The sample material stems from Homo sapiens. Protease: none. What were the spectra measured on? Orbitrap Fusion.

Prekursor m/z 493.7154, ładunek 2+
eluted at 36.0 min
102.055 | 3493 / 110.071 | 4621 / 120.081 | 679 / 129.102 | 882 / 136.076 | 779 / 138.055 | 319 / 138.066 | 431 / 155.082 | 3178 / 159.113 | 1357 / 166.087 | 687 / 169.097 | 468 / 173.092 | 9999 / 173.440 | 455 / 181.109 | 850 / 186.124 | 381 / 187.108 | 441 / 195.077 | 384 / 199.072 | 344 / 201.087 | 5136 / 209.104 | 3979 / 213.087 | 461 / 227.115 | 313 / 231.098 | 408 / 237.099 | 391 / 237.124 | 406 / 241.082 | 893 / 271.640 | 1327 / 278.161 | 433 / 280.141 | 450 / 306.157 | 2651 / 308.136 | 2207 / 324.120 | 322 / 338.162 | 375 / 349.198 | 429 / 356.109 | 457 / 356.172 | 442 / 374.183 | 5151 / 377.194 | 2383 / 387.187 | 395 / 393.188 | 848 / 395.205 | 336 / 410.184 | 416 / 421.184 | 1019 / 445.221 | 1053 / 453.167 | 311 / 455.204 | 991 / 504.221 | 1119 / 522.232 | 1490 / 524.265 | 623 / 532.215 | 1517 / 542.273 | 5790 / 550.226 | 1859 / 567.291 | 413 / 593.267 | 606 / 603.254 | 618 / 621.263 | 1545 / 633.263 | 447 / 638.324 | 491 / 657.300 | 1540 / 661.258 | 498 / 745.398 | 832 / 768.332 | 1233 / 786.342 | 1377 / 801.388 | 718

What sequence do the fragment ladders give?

At charge 2+, a precursor m/z of 493.7154 gives a neutral mass of 985.416 Da.

y series | from C-terminus | start H2O + H+ (19.018):
y1 166.087: +147.069 = F
y2 237.124: +71.037 = A
y3 374.183: +137.059 = H
y4 445.221: +71.038 = A
y5 542.273: +97.052 = P
y6 657.300: +115.027 = D
y7 786.342: +129.042 = E
Delta (MH+ - last y): 200.08 = perhaps A + E, or C + P (order unknown)

The steps fix [200.08]EDPAHAF, where a mass stands for residues that they leave open.

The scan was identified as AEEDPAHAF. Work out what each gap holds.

- AE: calculated 200.080, observed 200.08
Total: 985.414 Da calculated, 985.416 Da from the precursor.

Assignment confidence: firm
Ion assignments: a2 at 173.09, y5 at 542.27, y3 at 374.18, b2 at 201.09, H immonium at 110.07, int. AH at 209.10, E immonium at 102.06, int. PAH at 306.16, int. PAHA at 377.19, y6 at 657.30, y7 at 786.34, y5(2+) at 271.64, y7-H2O at 768.33, y4 at 445.22, int. DPAH at 421.18, int. AH-CO at 181.11, y1 at 166.09, F immonium at 120.08, int. PA at 169.10, int. DP at 213.09, int. AHA at 280.14, y3-H2O at 356.17, y2 at 237.12